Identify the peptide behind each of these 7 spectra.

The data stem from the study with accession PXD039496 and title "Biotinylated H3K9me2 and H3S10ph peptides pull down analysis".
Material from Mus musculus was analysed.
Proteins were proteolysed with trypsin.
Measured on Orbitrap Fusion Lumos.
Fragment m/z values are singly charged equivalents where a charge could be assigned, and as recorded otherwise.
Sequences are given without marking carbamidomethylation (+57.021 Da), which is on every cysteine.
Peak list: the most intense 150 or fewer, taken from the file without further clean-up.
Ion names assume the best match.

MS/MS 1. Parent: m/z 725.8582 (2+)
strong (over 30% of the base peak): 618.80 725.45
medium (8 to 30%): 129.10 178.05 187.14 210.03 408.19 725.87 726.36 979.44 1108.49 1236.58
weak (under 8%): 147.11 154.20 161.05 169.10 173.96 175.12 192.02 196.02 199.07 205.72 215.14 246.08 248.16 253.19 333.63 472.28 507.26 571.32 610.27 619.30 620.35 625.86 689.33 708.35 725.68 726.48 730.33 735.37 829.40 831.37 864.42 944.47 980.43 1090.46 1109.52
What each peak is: [(147.11, "y_1+"), (248.16, "y_2+"), (408.19, "y_3+"), (507.26, "y_4+"), (620.35, "y_5+"), (735.37, "y_6+"), (864.42, "y_7+"), (979.44, "y_8+"), (1108.49, "y_9+"), (1236.58, "y_10+"), (618.80, "y_10++"), (215.14, "b_2+"), (472.28, "b_4+"), (831.37, "b_7+"), (944.47, "b_8+"), (129.10, "y_1-H2O+"), (1090.46, "y_9-H2O+"), (610.27, "y_10-NH3++"), (187.14, "a_2+")]
Hits:
- TLKEDEDIVCTK, very high, 99%

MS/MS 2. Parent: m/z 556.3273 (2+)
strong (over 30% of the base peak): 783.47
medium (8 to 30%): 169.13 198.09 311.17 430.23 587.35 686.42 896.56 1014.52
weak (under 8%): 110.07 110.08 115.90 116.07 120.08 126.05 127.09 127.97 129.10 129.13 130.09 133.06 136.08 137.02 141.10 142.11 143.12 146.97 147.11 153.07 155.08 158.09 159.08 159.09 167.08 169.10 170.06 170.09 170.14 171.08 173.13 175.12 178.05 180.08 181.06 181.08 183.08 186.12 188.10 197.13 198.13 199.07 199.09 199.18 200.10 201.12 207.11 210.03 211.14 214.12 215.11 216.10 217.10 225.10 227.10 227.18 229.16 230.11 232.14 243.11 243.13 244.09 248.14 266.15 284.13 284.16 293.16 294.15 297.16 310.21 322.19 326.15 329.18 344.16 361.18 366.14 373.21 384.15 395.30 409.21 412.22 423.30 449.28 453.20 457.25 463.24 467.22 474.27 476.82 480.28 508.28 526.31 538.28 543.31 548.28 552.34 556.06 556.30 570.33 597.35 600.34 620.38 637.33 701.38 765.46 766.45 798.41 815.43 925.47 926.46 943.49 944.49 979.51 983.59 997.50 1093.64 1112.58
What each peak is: [(175.12, "y_1+"), (232.14, "y_2+"), (361.18, "y_3+"), (474.27, "y_4+"), (587.35, "y_5+"), (686.42, "y_6+"), (783.47, "y_7+"), (896.56, "y_8+"), (983.59, "y_9+"), (216.10, "b_2+"), (329.18, "b_3+"), (158.09, "y_1-NH3+"), (215.11, "y_2-NH3+"), (344.16, "y_3-NH3+"), (765.46, "y_7-H2O+"), (766.45, "y_7-NH3+"), (198.09, "b_2-H2O+"), (199.07, "b_2-NH3+"), (311.17, "b_3-H2O+"), (409.21, "b_4-NH3+"), (508.28, "b_5-NH3+"), (620.38, "b_6-H2O+"), (188.10, "a_2+"), (169.13, "int. PV-CO"), (173.13, "int. SI-CO"), (197.13, "int. PV"), (199.18, "int. LL-CO"), (201.12, "int. SI"), (211.14, "int. IP"), (227.18, "int. LL"), (243.13, "int. LE"), (310.21, "int. IPV"), (423.30, "int. IPVL"), (552.34, "int. PVLLE"), (170.14, "int. PV-CO M+1"), (198.13, "int. PV M+1"), (199.09, "b_2-H2O+ M+1"), (217.10, "b_2+ M+1")]
Hits:
- QSIPVLLEGR, very high, 99%

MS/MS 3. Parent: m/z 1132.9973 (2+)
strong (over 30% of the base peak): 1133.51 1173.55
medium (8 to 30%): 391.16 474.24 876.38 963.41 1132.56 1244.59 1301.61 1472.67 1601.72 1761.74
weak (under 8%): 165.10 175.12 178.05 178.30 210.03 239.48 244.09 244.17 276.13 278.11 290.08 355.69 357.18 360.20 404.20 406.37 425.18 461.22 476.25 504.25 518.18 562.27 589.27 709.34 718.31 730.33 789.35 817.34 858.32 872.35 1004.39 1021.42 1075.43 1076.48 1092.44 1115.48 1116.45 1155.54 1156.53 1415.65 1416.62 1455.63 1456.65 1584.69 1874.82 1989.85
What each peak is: [(175.12, "y_1+"), (360.20, "y_3+"), (474.24, "y_4+"), (589.27, "y_5+"), (718.31, "y_6+"), (789.35, "y_7+"), (876.38, "y_8+"), (963.41, "y_9+"), (1076.48, "y_10+"), (1173.55, "y_11+"), (1244.59, "y_12+"), (1301.61, "y_13+"), (1415.65, "y_14+"), (1472.67, "y_15+"), (1601.72, "y_16+"), (1761.74, "y_17+"), (1874.82, "y_18+"), (1989.85, "y_19+"), (276.13, "b_2+"), (391.16, "b_3+"), (504.25, "b_4+"), (1092.44, "b_10+"), (1155.54, "y_11-H2O+"), (1156.53, "y_11-NH3+"), (1455.63, "y_15-NH3+"), (1584.69, "y_16-NH3+"), (1004.39, "b_9-NH3+"), (1075.43, "b_10-NH3+"), (476.25, "a_4+"), (244.09, "int. QD"), (290.08, "int. CE"), (357.18, "int. QDL")]
Hits:
- FQDLCEGNGAPLSSAEDNGQR, very high, 99%

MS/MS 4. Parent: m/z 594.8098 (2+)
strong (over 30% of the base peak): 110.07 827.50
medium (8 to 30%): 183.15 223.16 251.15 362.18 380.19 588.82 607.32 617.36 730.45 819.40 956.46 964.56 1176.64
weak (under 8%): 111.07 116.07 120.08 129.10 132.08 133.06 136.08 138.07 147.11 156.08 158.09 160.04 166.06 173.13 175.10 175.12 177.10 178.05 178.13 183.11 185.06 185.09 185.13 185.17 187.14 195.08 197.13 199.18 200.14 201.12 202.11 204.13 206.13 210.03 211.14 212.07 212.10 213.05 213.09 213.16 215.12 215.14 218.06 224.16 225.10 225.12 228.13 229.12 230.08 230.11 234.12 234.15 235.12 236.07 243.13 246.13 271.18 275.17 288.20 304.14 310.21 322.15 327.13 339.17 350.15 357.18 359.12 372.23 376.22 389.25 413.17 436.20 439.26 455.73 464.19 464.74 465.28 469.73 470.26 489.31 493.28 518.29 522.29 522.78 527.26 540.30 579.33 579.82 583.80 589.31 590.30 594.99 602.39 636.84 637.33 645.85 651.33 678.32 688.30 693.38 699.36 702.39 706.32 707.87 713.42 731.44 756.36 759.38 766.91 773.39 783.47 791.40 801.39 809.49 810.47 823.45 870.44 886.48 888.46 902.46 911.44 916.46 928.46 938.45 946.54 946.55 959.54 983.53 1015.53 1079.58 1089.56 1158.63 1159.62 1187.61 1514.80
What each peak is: [(147.11, "y_1+"), (204.13, "y_2+"), (275.17, "y_3+"), (376.22, "y_4+"), (489.31, "y_5+"), (602.39, "y_6+"), (731.44, "y_7+"), (959.54, "y_9+"), (230.08, "b_2+"), (359.12, "b_3+"), (129.10, "y_1-H2O+"), (713.42, "y_7-H2O+"), (212.07, "b_2-H2O+"), (213.05, "b_2-NH3+")]
Hits:
- DNEVELLTAGK, high, 90%

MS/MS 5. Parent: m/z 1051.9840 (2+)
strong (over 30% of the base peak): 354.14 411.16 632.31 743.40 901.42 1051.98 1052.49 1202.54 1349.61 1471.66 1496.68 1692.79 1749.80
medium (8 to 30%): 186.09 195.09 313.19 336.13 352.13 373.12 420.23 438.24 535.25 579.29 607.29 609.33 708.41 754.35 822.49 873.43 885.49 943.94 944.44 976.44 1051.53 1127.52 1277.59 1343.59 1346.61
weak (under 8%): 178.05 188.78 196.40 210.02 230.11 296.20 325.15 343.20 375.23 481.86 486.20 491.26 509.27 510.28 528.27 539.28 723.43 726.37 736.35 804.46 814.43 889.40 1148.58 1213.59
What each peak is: [(420.23, "y_3+"), (535.25, "y_4+"), (632.31, "y_5+"), (889.40, "y_7+"), (976.44, "y_8+"), (1202.54, "y_10+"), (1349.61, "y_11+"), (1496.68, "y_12+"), (1692.79, "y_14+"), (1749.80, "y_15+"), (943.94, "y_16++"), (354.14, "b_3+"), (411.16, "b_4+"), (607.29, "b_6+"), (754.35, "b_7+"), (901.42, "b_8+"), (1127.52, "b_10+"), (1343.59, "b_12+"), (1471.66, "b_13+"), (336.13, "b_3-H2O+"), (736.35, "b_7-H2O+"), (579.29, "a_6+"), (1051.98, "prec++"), (195.09, "int. HG"), (373.12, "int. PDC"), (486.20, "int. PDCL"), (491.26, "int. PVFF"), (944.44, "y_16++ M+1")]
Hits:
- SEHGPVFFPESEQPDCLK, high, 90%

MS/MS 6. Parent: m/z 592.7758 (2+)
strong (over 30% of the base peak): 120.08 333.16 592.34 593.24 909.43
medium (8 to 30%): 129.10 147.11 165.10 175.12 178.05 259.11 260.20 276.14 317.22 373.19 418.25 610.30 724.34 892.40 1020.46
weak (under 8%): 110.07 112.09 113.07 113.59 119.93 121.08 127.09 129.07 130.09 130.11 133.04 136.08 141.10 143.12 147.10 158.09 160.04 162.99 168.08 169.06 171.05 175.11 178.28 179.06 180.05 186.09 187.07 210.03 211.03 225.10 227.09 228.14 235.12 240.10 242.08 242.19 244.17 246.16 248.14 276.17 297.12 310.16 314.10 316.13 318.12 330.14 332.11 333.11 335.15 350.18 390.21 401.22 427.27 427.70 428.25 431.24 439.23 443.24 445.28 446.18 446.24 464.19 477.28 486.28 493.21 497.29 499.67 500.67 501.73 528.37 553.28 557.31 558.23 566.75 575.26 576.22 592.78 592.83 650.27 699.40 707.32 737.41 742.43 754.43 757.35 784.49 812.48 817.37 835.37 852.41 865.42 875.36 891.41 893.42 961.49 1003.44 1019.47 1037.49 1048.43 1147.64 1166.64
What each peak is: [(175.12, "y_1+"), (276.17, "y_2+"), (439.23, "y_3+"), (553.28, "y_4+"), (610.30, "y_5+"), (724.34, "y_6+"), (852.41, "y_7+"), (909.43, "y_8+"), (1037.49, "y_9+"), (276.14, "b_2+"), (333.16, "b_3+"), (575.26, "b_5+"), (158.09, "y_1-NH3+"), (707.32, "y_6-NH3+"), (835.37, "y_7-NH3+"), (891.41, "y_8-H2O+"), (892.40, "y_8-NH3+"), (1019.47, "y_9-H2O+"), (1020.46, "y_9-NH3+"), (259.11, "b_2-NH3+"), (316.13, "b_3-NH3+"), (558.23, "b_5-NH3+"), (248.14, "a_2+"), (592.78, "prec++"), (186.09, "int. QG"), (112.09, "imm R-NH3"), (120.08, "imm F"), (136.08, "imm Y"), (121.08, "imm F M+1")]
Hits:
- FQGQNGNYTR, very high, 99%

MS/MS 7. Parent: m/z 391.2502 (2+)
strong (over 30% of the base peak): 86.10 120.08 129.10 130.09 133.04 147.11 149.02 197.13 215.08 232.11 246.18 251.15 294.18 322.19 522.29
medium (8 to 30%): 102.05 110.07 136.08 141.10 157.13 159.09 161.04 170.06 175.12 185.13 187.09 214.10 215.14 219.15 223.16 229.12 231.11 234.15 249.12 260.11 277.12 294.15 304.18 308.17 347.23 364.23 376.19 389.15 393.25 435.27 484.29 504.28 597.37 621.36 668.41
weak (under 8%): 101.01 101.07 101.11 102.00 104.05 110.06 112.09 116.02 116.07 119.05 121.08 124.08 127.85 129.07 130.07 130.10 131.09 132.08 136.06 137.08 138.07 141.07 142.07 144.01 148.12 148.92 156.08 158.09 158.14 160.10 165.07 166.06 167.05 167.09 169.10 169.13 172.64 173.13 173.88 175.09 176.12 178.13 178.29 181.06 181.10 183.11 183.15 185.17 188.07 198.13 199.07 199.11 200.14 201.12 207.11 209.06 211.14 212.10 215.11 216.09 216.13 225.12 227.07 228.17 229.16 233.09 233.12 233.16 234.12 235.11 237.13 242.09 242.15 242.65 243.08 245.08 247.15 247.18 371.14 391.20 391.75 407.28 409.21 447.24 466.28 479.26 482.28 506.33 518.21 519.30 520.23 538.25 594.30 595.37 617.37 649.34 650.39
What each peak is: [(147.11, "y_1+"), (234.15, "y_2+"), (347.23, "y_3+"), (484.29, "y_4+"), (242.65, "y_4++"), (597.37, "y_5+"), (668.41, "y_6+"), (185.13, "b_2+"), (435.27, "b_4+"), (129.10, "y_1-H2O+"), (130.09, "y_1-NH3+"), (216.13, "y_2-H2O+"), (466.28, "y_4-H2O+"), (650.39, "y_6-H2O+"), (157.13, "a_2+"), (407.28, "a_4+"), (322.19, "int. AIH"), (364.23, "int. IHL"), (86.10, "imm L/I"), (101.11, "imm K"), (110.07, "imm H"), (130.10, "y_1-H2O+ M+1"), (131.09, "y_1-NH3+ M+1"), (148.12, "y_1+ M+1"), (158.14, "a_2+ M+1")]
Hits:
- IAIHLSK, very high, 98%